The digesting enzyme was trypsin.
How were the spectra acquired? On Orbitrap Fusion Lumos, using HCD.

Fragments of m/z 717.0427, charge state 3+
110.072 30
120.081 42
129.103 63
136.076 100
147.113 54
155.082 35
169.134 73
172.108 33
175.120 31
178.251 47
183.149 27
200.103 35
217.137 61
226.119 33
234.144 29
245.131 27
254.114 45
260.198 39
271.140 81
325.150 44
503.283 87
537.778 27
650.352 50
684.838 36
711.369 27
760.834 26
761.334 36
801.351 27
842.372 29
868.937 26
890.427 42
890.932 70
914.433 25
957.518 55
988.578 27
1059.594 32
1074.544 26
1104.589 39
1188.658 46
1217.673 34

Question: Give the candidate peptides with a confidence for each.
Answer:
- QAAAAGADYLLFGHIFPTASK (prob. 0.99)

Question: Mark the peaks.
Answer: 147.113 y1+; 234.144 y2+; 503.283 y5+; 650.352 y6+; 957.518 y9+; 1104.589 y10+; 1217.673 y11+; 200.103 b2+; 271.140 b3+; 129.103 y1-H2O+; 254.114 b3-NH3+; 325.150 b4-NH3+; 801.351 b9-H2O+; 914.433 b10-H2O+; 684.838 b14-H2O++; 172.108 a2+; 711.369 parent-NH3+++; 245.131 internal-FP; 110.072 imm. H; 120.081 imm. F; 136.076 imm. Y

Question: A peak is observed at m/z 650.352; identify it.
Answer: Peak m/z 650.352 -> y6+: the last 6 residues (FPTASK), charge 1+.

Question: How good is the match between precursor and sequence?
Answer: Calculated m/z 717.0407 implies an error of +2.7 ppm.